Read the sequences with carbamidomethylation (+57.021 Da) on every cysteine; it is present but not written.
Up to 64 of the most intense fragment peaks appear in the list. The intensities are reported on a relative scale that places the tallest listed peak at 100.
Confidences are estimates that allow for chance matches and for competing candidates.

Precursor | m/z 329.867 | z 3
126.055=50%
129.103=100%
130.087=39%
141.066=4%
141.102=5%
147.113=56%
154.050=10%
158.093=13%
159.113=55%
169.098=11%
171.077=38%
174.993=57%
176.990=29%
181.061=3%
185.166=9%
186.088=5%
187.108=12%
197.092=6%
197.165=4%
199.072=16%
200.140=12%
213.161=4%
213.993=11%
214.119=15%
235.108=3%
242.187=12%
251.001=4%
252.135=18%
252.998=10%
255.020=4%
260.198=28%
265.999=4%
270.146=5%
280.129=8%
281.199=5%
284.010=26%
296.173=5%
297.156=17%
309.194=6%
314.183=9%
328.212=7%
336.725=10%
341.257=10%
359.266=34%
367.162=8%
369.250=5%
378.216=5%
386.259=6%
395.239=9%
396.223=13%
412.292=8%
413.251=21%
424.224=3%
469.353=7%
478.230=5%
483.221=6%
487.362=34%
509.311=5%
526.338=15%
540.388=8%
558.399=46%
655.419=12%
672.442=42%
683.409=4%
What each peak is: y1+ = 147.11; y2+ = 260.20; y3+ = 359.27; y4+ = 487.36; y5+ = 558.40; y6+ = 672.44; y6++ = 336.73; y7++ = 386.26; y1-H2O+ = 129.10; y1-NH3+ = 130.09; y2-H2O+ = 242.19; y3-H2O+ = 341.26; y4-H2O+ = 469.35; y6-NH3+ = 655.42; y6-NH3++ = 328.21; b2-H2O+ = 199.07; b5-H2O+ = 483.22; internal-NAK = 314.18; internal-AKVL = 412.29; internal-VNAK = 413.25
Proposed sequence: ESVNAKVLK (0.99)
PTMs: none; Formula: C43H78N12O14; Monoisotopic mass: 986.5760 Da; Intensity explained: 48%; Cleavages seen: 7 of 8

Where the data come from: This sample is of Homo sapiens origin. Proteolysis: trypsin. Acquired with HCD fragmentation.